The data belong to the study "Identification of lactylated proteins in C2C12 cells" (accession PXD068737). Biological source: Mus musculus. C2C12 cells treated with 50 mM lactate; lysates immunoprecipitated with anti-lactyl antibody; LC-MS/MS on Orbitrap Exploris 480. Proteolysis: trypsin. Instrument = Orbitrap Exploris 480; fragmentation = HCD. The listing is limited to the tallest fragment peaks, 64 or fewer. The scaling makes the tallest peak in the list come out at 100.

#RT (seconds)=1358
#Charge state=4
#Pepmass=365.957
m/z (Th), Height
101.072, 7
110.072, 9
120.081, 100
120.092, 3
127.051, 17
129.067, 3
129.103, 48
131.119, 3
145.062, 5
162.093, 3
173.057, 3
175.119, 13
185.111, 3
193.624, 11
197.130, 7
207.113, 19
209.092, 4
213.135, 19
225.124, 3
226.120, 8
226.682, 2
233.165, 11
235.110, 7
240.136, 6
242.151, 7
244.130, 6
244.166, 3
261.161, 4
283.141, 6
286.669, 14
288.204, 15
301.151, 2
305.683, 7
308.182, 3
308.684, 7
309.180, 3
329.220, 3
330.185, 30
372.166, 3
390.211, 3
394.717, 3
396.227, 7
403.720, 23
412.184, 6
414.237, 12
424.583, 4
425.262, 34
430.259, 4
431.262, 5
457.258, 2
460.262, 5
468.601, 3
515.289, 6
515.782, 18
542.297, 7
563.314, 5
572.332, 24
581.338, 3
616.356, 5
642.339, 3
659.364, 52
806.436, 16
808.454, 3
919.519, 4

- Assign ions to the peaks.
  immonium Q 101.072, immonium H 110.072, immonium F 120.081, a2 145.062, b2 173.057, y1 175.119, FS-28 internal 207.113, y3^2 213.135, LF-28 internal 233.165, FS internal 235.110, LQ internal 242.151, DK internal 244.130, LF internal 261.161, b3-18 283.141, y4^2 286.669, y2 288.204, b3 301.151, y5^2 330.185, SFH internal 372.166, y6-18^2 394.717, b4-18 396.227, y6^2 403.720, b4 414.237, y3 425.262, y10^3 430.259, y7^2 460.262, y11^3 468.601, y8-18^2 515.289, y8-17^2 515.782, b5 542.297, y4 572.332, y5-17 642.339, y5 659.364, y6 806.436, y7 919.519

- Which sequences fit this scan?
    GDKLQLFSFHLR (very strong)

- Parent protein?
  Interferon-activable protein 202 (Ifi202, Q9R002), residues 213 to 224 (not unique: other genes encoding it, 1).